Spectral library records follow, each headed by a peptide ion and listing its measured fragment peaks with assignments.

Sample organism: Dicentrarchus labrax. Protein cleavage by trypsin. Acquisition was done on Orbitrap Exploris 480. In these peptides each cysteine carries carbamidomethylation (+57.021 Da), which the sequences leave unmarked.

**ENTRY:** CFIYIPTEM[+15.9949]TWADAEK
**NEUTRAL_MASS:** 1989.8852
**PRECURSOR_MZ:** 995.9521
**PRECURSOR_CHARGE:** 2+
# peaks
• 120.0807 → 14 "immonium F"
• 126.0546 → 4
• 129.1020 → 9 "y(1)-H2O"
• 130.0858 → 3 "y(1)-NH3"
• 133.0429 → 9 "a(1)"
• 136.0756 → 11 "immonium Y"
• 138.0549 → 17
• 145.0970 → 4
• 147.1126 → 6 "y(1)"
• 155.0814 → 3
• 159.0916 → 7 "immonium W"
• 168.0654 → 6
• 175.1190 → 3
• 185.0912 → 3
• 187.1440 → 6
• 204.0866 → 9
• 217.0981 → 5
• 226.1186 → 4
• 249.1596 → 7 "int. IY-CO"
• 261.1594 → 4 "int. FI"
• 277.1542 → 10 "int. IY"
• 280.1112 → 44 "a(2)"
• 308.1061 → 71 "b(2)"
• 341.1455 → 12
• 348.1864 → 3
• 376.1693 → 3
• 393.1958 → 15 "a(3)"
• 421.1901 → 100 "b(3)"
• 423.1859 → 3
• 424.2238 → 6 "int. FIY"
• 437.1835 → 7
• 462.2184 → 4 "y(4)"
• 471.1662 → 3
• 489.2533 → 5
• 493.2428 → 6
• 533.2568 → 7 "y(5)"
• 534.2715 → 4
• 539.2312 → 3
• 556.2584 → 14 "a(4)"
• 584.2537 → 33 "b(4)"
• 647.7857 → 6 "y(11)²⁺"
• 652.3160 → 4
• 669.3445 → 6 "a(5)"
• 697.3388 → 4 "b(5)"
• 719.3354 → 7 "y(6)"
• 762.3036 → 3
• 820.3842 → 5 "y(7)"
• 833.3435 → 4
• 884.3752 → 4
• 948.3746 → 9
• 967.4220 → 4 "y(8)"
• 968.4097 → 5
• 1096.4674 → 3 "y(9)"
• 1148.4518 → 4
• 1197.5283 → 3
• 1212.5649 → 5
• 1230.5641 → 57 "y(11)-CH4SO"
• 1276.5492 → 7 "y(11)-H2O"
• 1294.5619 → 93 "y(11)"
• 1343.6434 → 9 "y(12)-CH4SO"
• 1407.6484 → 12 "y(12)"
• 1506.7157 → 8 "y(13)-CH4SO"
• 1570.7114 → 11 "y(13)"
• 1683.7990 → 3 "y(14)"
Assignment confidence: 99%

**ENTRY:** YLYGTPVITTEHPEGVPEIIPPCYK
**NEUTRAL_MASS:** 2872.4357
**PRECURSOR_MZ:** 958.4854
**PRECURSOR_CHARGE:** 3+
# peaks
• 136.0756 → 62 "immonium Y"
• 169.1335 → 3 "int. PV-CO"
• 197.1285 → 4 "int. PV"
• 221.0920 → 5 "int. YG"
• 227.1024 → 3 "int. PE"
• 249.1597 → 61 "a(2)"
• 276.1346 → 2
• 277.1546 → 31 "b(2)"
• 304.1291 → 7 "int. YGT-H2O"
• 305.1862 → 2
• 322.1396 → 7 "int. YGT"
• 333.1826 → 2
• 334.1782 → 2 "int. LYG"
• 340.1861 → 3 "int. PEI"
• 355.1427 → 4 "int. PPC"
• 417.2132 → 2
• 435.2226 → 3 "int. LYGT"
• 440.2193 → 3 "b(3)"
• 470.2051 → 2 "y(3)"
• 518.1973 → 2
• 536.2151 → 4
• 552.2812 → 2
• 553.2694 → 2
• 558.7915 → 3 "y(9)²⁺"
• 567.2590 → 8 "y(4)"
• 570.2924 → 5 "a(5)"
• 580.2765 → 4 "b(5)-H2O"
• 598.2868 → 2 "b(5)"
• 641.3516 → 2 "int. PVITTE"
• 646.3010 → 5
• 664.3120 → 100 "y(5)"
• 750.4110 → 4
• 777.3966 → 7 "y(6)"
• 778.4071 → 11
• 835.4623 → 3
• 890.4778 → 2 "y(7)"
• 936.4794 → 3
• 983.9850 → 5 "y(17)²⁺"
• 1040.5322 → 4 "y(18)²⁺"
• 1041.0214 → 5
• 1090.0620 → 2 "y(19)²⁺"
• 1099.5391 → 4 "y(9)-NH3"
• 1116.5747 → 15 "y(9)"
• 1118.5701 → 3
• 1138.5878 → 23 "y(20)²⁺"
• 1160.5935 → 10
• 1162.5852 → 2
• 1189.6121 → 3
• 1208.6288 → 2 "y(22)-H2O²⁺"
• 1217.6224 → 6 "y(22)²⁺"
• 1272.6589 → 2 "y(11)"
• 1290.6565 → 3 "y(23)-NH3²⁺"
• 1299.1581 → 8 "y(23)²⁺"
• 1303.6547 → 3
• 1318.6689 → 2
• 1386.6815 → 2
• 1481.7308 → 4 "y(13)-NH3"
• 1498.7611 → 14 "y(13)"
• 1499.7666 → 16 "y(13) M+1"
• 1612.8619 → 17
• 1635.8374 → 3 "y(14)"
• 1636.8179 → 3
• 1770.9349 → 5
• 1933.9923 → 8
Assignment confidence: 99%

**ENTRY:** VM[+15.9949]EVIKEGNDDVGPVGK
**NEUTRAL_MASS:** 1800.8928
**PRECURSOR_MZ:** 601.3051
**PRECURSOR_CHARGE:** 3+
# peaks
• 120.0806 → 10
• 129.1022 → 86 "y(1)-H2O"
• 130.0865 → 15 "y(1)-NH3"
• 133.0426 → 11
• 136.0757 → 30
• 141.1021 → 13
• 143.1177 → 9
• 147.1128 → 27 "y(1)"
• 155.1177 → 16
• 166.0862 → 100
• 169.1339 → 9
• 173.1287 → 9
• 175.1188 → 23
• 183.1129 → 26 "b(2)-CH4SO"
• 186.1228 → 10 "y(2)-H2O"
• 201.1232 → 38
• 204.1340 → 58 "y(2)"
• 229.1183 → 37
• 230.0842 → 13
• 242.1858 → 9
• 244.0934 → 16
• 247.1115 → 36 "b(2)"
• 277.0858 → 10
• 303.2131 → 9
• 376.1537 → 30 "b(3)"
• 400.2552 → 18 "y(4)"
• 457.2770 → 40 "y(5)"
• 478.1965 → 26
• 483.7325 → 13
• 486.7006 → 10
• 487.2038 → 46
• 493.2948 → 14
• 515.7354 → 14
• 520.7387 → 11
• 529.7475 → 17
• 543.7368 → 9
• 544.2377 → 9
• 546.9485 → 18
• 556.3547 → 21
• 564.8074 → 13
• 568.7841 → 11
• 579.9712 → 24 "parent-CH4SO³⁺"
• 591.7925 → 9
• 607.8044 → 31 "y(12)²⁺"
• 664.3475 → 29 "y(13)²⁺"
• 671.3730 → 16 "y(7)"
• 713.8749 → 11 "y(14)²⁺"
• 714.3874 → 13
• 746.3474 → 11
• 769.4019 → 16 "y(15)-H2O²⁺"
• 769.8909 → 10 "y(15)-NH3²⁺"
• 778.4006 → 37 "y(15)²⁺"
• 786.4023 → 12 "y(8)"
• 803.3451 → 12
• 819.9135 → 12
• 829.3987 → 11
• 851.9219 → 22 "y(16)²⁺"
• 860.3678 → 40
• 957.4665 → 27 "y(10)"
• 973.4370 → 21
• 1000.4454 → 9
• 1031.5515 → 10
• 1086.4987 → 38 "y(11)"
• 1214.5988 → 17 "y(12)"
Assignment confidence: 99%

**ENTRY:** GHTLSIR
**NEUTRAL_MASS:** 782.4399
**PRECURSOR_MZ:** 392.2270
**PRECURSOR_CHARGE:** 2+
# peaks
• 120.0809 → 42
• 122.0715 → 9
• 129.1024 → 71
• 130.0865 → 19
• 133.0434 → 8
• 136.0759 → 37
• 147.1131 → 30
• 149.0235 → 41
• 150.0665 → 12
• 155.1175 → 10
• 158.0926 → 14 "y(1)-NH3"
• 159.0927 → 7
• 166.0616 → 7
• 166.0868 → 9
• 167.0343 → 6
• 167.0933 → 42 "a(2)"
• 173.1290 → 13
• 175.1191 → 75 "y(1)"
• 178.0614 → 31
• 195.0879 → 100 "b(2)"
• 197.1294 → 7
• 201.1229 → 10
• 203.1214 → 12
• 207.1136 → 11
• 215.1395 → 7
• 217.1370 → 8
• 223.6415 → 12
• 226.1192 → 8
• 234.0998 → 8
• 249.1602 → 14
• 258.1549 → 7
• 272.1698 → 17
• 280.6827 → 10
• 286.1519 → 13
• 296.1342 → 12 "b(3)"
• 303.1775 → 25
• 344.1908 → 10
• 354.7110 → 21 "y(6)-H2O²⁺"
• 363.7159 → 8 "y(6)²⁺"
• 365.7047 → 11
• 374.1863 → 16
• 374.7068 → 17
• 375.2352 → 10 "y(3)"
• 382.6857 → 7
• 383.2252 → 28 "parent-H2O²⁺"
• 416.2627 → 23
• 435.2739 → 15
• 444.2204 → 21
• 488.3208 → 34 "y(4)"
• 491.3013 → 9
• 503.2941 → 58
• 508.2169 → 21
• 545.3417 → 7
• 554.3049 → 23
• 571.3573 → 16 "y(5)-H2O"
• 572.3181 → 12
• 589.3679 → 92 "y(5)"
• 590.3256 → 53
• 600.3066 → 9
• 607.2856 → 13
• 669.3674 → 7
• 671.2819 → 10
• 685.3570 → 11
• 687.3771 → 10
Assignment confidence: 95%

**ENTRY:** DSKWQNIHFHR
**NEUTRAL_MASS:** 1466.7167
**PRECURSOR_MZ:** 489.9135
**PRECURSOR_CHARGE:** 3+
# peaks
• 120.0811 → 5 "immonium F"
• 129.1025 → 100
• 130.0503 → 4
• 130.0656 → 5
• 132.0810 → 4
• 136.0761 → 6
• 143.1182 → 3
• 147.1134 → 5
• 159.0770 → 3
• 159.0920 → 26 "immonium W"
• 170.0604 → 8
• 175.0719 → 13 "a(2)"
• 175.1193 → 34 "y(1)"
• 198.1242 → 4 "int. SK-H2O"
• 200.1403 → 3
• 203.0666 → 4 "b(2)"
• 204.1142 → 4
• 216.1350 → 8 "int. SK"
• 226.1194 → 3
• 244.1668 → 3
• 285.1345 → 3 "int. HF"
• 289.1340 → 3
• 295.1471 → 3
• 298.1190 → 4
• 298.6570 → 14 "y(4)²⁺"
• 312.1785 → 12 "y(2)"
• 313.1455 → 3
• 315.1465 → 7 "int. WQ"
• 359.2413 → 2
• 401.9869 → 3
• 412.2205 → 3 "y(6)²⁺"
• 416.8852 → 7
• 419.9972 → 5
• 420.9943 → 3
• 422.5608 → 7 "y(9)³⁺"
• 429.1880 → 4 "int. WQN"
• 445.8978 → 3
• 451.5717 → 9 "y(10)³⁺"
• 454.2008 → 3
• 459.2473 → 36 "y(3)"
• 467.2437 → 8
• 467.7393 → 15 "y(7)-NH3²⁺"
• 476.2507 → 8 "y(7)²⁺"
• 481.7355 → 3
• 484.2397 → 6 "parent-NH3³⁺"
• 517.2418 → 3 "b(4)"
• 551.7704 → 3
• 552.2660 → 5
• 560.7769 → 16 "y(8)-NH3²⁺"
• 565.3140 → 3
• 569.2902 → 31 "y(8)²⁺"
• 579.2808 → 3 "y(4)-NH3"
• 596.3071 → 34 "y(4)"
• 606.2914 → 3
• 633.3361 → 7 "y(9)²⁺"
• 634.3289 → 3
• 645.3212 → 5
• 709.3913 → 6 "y(5)"
• 742.3188 → 3 "b(6)-NH3"
• 759.3442 → 5 "b(6)"
• 792.4091 → 5
• 823.4351 → 17 "y(6)"
• 934.4642 → 3 "y(7)-NH3"
• 951.4968 → 7 "y(7)"
Assignment confidence: 99%